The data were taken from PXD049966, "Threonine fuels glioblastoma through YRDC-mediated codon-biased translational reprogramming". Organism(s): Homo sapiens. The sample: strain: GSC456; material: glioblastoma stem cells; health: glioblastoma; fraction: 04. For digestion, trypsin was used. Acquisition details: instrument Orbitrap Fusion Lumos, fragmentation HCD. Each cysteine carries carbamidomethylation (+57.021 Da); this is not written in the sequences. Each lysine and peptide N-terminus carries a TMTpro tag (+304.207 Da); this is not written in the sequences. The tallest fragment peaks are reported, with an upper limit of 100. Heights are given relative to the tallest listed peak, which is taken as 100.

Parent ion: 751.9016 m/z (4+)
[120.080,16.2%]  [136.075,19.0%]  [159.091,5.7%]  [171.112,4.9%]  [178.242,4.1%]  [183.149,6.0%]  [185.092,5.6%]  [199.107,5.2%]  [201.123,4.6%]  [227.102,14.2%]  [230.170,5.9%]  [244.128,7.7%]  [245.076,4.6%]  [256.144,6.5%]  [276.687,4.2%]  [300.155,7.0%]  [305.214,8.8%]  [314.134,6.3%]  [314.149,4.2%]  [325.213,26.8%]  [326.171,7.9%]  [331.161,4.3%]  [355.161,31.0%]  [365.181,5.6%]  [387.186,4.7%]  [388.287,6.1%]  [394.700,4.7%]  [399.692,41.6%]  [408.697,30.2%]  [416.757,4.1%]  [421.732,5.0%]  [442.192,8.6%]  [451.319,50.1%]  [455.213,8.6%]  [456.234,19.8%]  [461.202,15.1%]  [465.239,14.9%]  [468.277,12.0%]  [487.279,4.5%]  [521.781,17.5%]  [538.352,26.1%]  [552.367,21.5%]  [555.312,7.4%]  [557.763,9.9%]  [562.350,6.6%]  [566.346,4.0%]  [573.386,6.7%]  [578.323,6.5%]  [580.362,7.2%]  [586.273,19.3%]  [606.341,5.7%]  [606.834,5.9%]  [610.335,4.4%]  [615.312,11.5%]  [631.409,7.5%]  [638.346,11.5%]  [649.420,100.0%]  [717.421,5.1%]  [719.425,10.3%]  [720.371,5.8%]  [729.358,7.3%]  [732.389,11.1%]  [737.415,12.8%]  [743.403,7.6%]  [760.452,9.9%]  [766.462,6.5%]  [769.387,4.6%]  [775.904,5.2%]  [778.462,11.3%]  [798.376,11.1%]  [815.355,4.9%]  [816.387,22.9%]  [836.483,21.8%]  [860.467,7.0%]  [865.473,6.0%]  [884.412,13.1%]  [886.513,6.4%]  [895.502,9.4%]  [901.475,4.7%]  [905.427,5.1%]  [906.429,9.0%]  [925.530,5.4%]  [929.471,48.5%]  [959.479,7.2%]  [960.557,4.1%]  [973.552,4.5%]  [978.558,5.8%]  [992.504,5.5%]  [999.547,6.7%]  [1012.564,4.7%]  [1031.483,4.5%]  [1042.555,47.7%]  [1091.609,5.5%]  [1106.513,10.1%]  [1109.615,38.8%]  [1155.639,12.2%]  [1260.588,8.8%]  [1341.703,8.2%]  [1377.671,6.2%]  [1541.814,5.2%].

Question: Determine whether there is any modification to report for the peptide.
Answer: Yes. What should be reported: oxidation on M2.

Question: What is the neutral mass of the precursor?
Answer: 3003.577 Da = 4 × (m/z − 1.00728).

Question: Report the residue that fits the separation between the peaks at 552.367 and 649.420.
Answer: Delta = 97.053; match: proline (P) (residue mass 97.053).

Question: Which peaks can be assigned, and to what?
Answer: 451.32 is y1; 552.37 is y2; 276.69 is y2++; 649.42 is y3; 325.21 is y3++; 778.46 is y4; 925.53 is y5; 1012.56 is y6; 1109.62 is y7; 555.31 is y7++; 732.39 is y10++; 775.90 is y11++; 468.28 is b1; 615.31 is b2; 729.36 is b3; 816.39 is b4; 929.47 is b5; 1042.56 is b6; 1155.64 is b7; 1341.70 is b9; 1541.81 is b11; 631.41 is y3-H2O; 760.45 is y4-H2O; 1091.61 is y7-H2O; 610.34 is y8-H2O++; 798.38 is b4-H2O; 865.47 is b5-CH4SO; 978.56 is b6-CH4SO; 901.48 is a5; 171.11 is int(IG); 185.09 is int(SP); 199.11 is int(PT); 201.12 is int(SL); 227.10 is int(PE); 300.16 is int(IGE); 314.13 is int(SPE); 355.16 is int(PEQ); 387.19 is int(GELS); 442.19 is int(SPEQ); 461.20 is int(PSFE); 120.08 is F immonium; 136.08 is Y immonium; 305.21 is intact tag

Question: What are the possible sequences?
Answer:
- YM(ox)NSLLIGELSPEQPSFEPTK (almost certain)

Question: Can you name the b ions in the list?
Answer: b1, b2, b3, b4, b5, b6, b7, b9 and b11.

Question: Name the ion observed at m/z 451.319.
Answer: mz=451.319; ion=y1; description=the last residue (K), charge 1+